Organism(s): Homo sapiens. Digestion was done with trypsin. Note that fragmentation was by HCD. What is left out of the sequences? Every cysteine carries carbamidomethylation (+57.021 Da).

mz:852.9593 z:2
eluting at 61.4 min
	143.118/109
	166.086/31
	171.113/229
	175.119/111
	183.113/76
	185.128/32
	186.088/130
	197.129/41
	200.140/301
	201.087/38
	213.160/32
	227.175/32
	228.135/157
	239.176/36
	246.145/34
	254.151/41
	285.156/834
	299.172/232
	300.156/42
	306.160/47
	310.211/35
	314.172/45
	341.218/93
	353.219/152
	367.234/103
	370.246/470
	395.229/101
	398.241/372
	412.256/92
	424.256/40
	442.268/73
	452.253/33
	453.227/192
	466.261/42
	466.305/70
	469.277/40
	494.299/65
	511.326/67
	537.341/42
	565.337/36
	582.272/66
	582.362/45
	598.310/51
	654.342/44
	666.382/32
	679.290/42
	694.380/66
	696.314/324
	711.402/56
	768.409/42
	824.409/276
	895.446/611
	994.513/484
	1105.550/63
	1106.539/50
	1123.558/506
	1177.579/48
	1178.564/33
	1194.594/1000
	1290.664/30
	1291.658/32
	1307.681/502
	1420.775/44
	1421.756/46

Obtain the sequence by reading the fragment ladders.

At charge 2+, a precursor m/z of 852.9593 gives a neutral mass of 1703.904 Da.

Beginning at water plus a proton (19.018), read the y ions from the C-terminus:
y1 175.119: +156.101 = R
y2 306.160: +131.041 = M
y3 453.227: +147.067 = F
y4 582.272: +129.045 = E
y5 696.314: +114.042 = N
y6 824.409: +128.095 = K
y7 895.446: +71.037 = A
y8 994.513: +99.067 = V
y9 1123.558: +129.045 = E
y10 1194.594: +71.036 = A
y11 1307.681: +113.087 = L/I
y12 1420.775: +113.094 = L/I
Delta (MH+ - last y): 284.14 = a gap, perhaps F + H

b ions: N-terminus first, starting mass one proton (1.007):
b2 171.113: +170.106 = a gap, perhaps A + V, or G + L/I
b3 285.156: +114.043 = N
b4 398.241: +113.085 = L/I
b5 511.326: +113.085 = L/I
b6 582.362: +71.036 = A
b7 711.402: +129.040 = E

These steps get as far as <gap 170.106>NLLAEVAKNEFMR, leaving the gaps open. L is written for L/I.

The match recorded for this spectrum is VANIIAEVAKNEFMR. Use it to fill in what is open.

- VA: calculated 170.106, observed 170.106
Calculated mass 1703.903 Da; observed 1703.904 Da.

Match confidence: confident, 99%
Interpreted peaks:
mz,ion
175.119,y1 +R
306.160,y2 +M
453.227,y3 +F
582.272,y4 +E
696.314,y5 +N
824.409,y6 +K
895.446,y7 +A
994.513,y8 +V
1123.558,y9 +E
1194.594,y10 +A
1307.681,y11 +I
654.342,y11++
1420.775,y12 +I
171.113,b2 +VA
285.156,b3 +N
398.241,b4 +I
511.326,b5 +I
582.362,b6 +A
711.402,b7 +E
679.290,y5-NH3
1105.550,y9-H2O
1106.539,y9-NH3
1177.579,y10-NH3
1290.664,y11-NH3
494.299,b5-NH3
565.337,b6-NH3
694.380,b7-NH3
143.118,a2
370.246,a4
185.128,internal IA
186.088,internal AN
200.140,internal AK
201.087,internal AE
227.175,internal II
228.135,internal NI
299.172,internal ANI
300.156,internal AEV
314.172,internal IAE
341.218,internal NII
412.256,internal ANII
1291.658,y11-NH3 isotope